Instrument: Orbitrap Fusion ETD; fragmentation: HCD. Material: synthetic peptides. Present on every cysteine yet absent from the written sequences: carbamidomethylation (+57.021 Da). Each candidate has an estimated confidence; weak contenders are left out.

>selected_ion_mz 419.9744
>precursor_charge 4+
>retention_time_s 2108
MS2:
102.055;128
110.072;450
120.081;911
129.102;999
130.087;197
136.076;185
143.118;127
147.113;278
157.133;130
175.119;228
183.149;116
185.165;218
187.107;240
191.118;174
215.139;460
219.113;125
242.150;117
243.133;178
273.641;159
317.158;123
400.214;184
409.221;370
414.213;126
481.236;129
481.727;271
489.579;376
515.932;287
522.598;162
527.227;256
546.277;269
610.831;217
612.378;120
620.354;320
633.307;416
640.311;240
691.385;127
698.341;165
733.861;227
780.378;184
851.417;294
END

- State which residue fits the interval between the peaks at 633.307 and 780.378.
  The spacing comes out at 147.071. That corresponds to phenylalanine (F), residue mass 147.068.

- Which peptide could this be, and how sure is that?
  LEDVKLQAFSHSFR 0.99

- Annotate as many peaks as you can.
  y1: 175.12
y3: 409.22
y4: 546.28
y4++: 273.64
y5: 633.31
y5++: 317.16
y6: 780.38
y7: 851.42
y10++: 610.83
b2: 243.13
y8-H2O++: 481.24
y8-NH3++: 481.73
a2: 215.14
int. AF-CO: 191.12
int. AF: 219.11
int. LQ: 242.15
immonium E: 102.06
immonium H: 110.07
immonium F: 120.08

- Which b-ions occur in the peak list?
  b2.

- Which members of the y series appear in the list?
  y1, y3, y4, y5, y6, y7 and y10.